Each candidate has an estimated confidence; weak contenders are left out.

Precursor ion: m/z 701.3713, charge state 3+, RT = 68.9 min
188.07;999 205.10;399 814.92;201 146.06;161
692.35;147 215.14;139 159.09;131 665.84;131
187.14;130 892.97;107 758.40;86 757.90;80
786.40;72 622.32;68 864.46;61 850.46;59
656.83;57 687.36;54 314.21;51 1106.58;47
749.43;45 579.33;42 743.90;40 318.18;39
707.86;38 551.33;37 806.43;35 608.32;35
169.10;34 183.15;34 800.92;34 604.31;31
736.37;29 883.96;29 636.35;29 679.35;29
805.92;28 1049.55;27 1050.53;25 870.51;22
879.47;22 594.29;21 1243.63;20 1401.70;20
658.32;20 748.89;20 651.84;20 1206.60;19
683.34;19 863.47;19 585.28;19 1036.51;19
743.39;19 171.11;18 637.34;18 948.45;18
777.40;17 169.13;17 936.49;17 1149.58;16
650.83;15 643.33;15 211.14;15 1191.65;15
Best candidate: TLVAGHGLGGWGHSALGGVGLW [0.99]
Modifications: none
Theoretical neutral mass: 2101.0857 Da
Intensity explained: 54%
Bond coverage: 17 of 21
Source protein: Uncharacterized protein (HERILL_LOCUS4017, A0A7R8YQ07)
Observed mass: 2101.092 Da
Peak labels: 159.09 -> imm W, 171.11 -> internal VA, 187.14 -> a2, 205.10 -> y1, 215.14 -> b2, 314.21 -> b3, 318.18 -> y2, 551.33 -> a6, 579.33 -> b6, 622.32 -> b13 2+, 636.35 -> b7, 656.83 -> b14-H2O 2+, 665.84 -> b14 2+, 692.35 -> b15-H2O 2+, 748.89 -> b16-H2O 2+, 749.43 -> b8, 757.90 -> b16 2+, 758.40 -> b16 2+ isotope, 777.40 -> b17-H2O 2+, 786.40 -> b17 2+, 805.92 -> b18-H2O 2+, 814.92 -> b18 2+, 863.47 -> b10, 864.46 -> b19 2+, 883.96 -> b20-H2O 2+, 892.97 -> b20 2+, 1049.55 -> b11, 1106.58 -> b12, 1243.63 -> b13, 1401.70 -> b15

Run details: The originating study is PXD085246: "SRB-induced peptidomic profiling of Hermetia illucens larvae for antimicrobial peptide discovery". This one is from Hermetia illucens. Sample details: material: whole larvae; time: fifth-instar larvae, 24 h after challenge; treatment: untreated control; extract: 8 M urea lysate, ultrafiltration filtrate (peptides). No enzymatic digestion preceded the measurement of these peptides. The instrument was Q Exactive HF-X, and the fragmentation method was HCD.